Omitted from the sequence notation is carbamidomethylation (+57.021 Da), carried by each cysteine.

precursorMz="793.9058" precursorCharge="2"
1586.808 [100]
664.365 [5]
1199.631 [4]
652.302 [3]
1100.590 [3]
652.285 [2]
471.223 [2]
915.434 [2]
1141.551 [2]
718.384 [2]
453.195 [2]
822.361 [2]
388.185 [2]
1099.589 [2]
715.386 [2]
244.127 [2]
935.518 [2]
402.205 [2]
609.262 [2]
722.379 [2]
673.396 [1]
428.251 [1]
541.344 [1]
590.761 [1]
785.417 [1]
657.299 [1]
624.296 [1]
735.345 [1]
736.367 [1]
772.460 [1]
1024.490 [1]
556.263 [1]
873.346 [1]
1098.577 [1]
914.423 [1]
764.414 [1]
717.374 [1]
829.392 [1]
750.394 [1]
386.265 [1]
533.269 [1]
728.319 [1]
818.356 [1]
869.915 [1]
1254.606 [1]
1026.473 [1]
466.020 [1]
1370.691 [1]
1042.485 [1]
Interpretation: SGDKTYYVQVIDAK
Confidence: 99%
Chemical formula: C71H111N17O24
Mass error: -1.1 ppm
Explained intensity: 75%
Neutral mass: 1585.797 Da
Assignments:
1586.808 [100] precursor
664.365 [5] y11++
1199.631 [4] y10
652.302 [3] b6
1100.590 [3] unknown
652.285 [2] unknown
471.223 [2] b5-H2O
915.434 [2] unknown
1141.551 [2] b10
718.384 [2] unknown
453.195 [2] unknown
822.361 [2] unknown
388.185 [2] b4
1099.589 [2] y9 isotope
715.386 [2] unknown
244.127 [2] unknown
935.518 [2] y8
402.205 [2] unknown
609.262 [2] unknown
722.379 [2] unknown
673.396 [1] y6
428.251 [1] y4-H2O
541.344 [1] unknown
590.761 [1] unknown
785.417 [1] unknown
657.299 [1] unknown
624.296 [1] a6
735.345 [1] unknown
736.367 [1] unknown
772.460 [1] y7
1024.490 [1] b9-H2O
556.263 [1] unknown
873.346 [1] unknown
1098.577 [1] y9
914.423 [1] b8
764.414 [1] unknown
717.374 [1] unknown
829.392 [1] unknown
750.394 [1] y13++
386.265 [1] unknown
533.269 [1] unknown
728.319 [1] unknown
818.356 [1] unknown
869.915 [1] unknown
1254.606 [1] unknown
1026.473 [1] unknown
466.020 [1] unknown
1370.691 [1] unknown
1042.485 [1] b9

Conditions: The material is from Flavobacterium johnsoniae. Conditions of this sample: medium: CYE medium. The protein sample was treated with trypsin for digestion. Tandem mass spectra were obtained on timsTOF Pro.